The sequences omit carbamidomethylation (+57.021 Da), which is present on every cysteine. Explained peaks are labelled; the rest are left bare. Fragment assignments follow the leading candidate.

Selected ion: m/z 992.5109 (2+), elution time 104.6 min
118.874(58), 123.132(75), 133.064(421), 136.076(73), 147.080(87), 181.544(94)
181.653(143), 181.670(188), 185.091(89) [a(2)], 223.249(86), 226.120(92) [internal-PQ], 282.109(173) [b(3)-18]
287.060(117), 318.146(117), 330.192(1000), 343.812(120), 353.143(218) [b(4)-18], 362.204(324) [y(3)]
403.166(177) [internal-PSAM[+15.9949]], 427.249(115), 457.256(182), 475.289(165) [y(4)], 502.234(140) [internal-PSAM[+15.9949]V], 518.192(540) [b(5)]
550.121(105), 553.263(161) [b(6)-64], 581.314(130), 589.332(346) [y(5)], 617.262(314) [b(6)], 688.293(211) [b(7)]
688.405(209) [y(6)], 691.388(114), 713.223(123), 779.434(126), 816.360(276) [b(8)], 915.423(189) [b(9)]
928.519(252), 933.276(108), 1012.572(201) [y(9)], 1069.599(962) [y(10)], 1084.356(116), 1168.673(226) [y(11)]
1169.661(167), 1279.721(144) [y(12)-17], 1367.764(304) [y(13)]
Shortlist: {"DPSAM[+15.9949]VAQVGPQVVNINTK": "secure"}
Modifications: oxidation on M5
Elemental formula: C84H142N24O29S
Theoretical neutral mass: 1983.0095 Da
Share of listed intensity explained: 57%
Bonds covered: 10 of 18
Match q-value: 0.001
Protein: Serine protease, putative (MT0133, L7N4F0)
Organism: Mycobacterium tuberculosis
Precursor neutral mass: 1983.007 Da
Peptide ends: one end was not made by the enzyme
Order taken from the database: D1-M5, P11-V13, N17-K19

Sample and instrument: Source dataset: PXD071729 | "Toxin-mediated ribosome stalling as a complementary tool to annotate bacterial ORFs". The sample under study is from Mycobacterium tuberculosis H37Rv. Digestion: trypsin. The experiment used Orbitrap Eclipse as its mass spectrometer.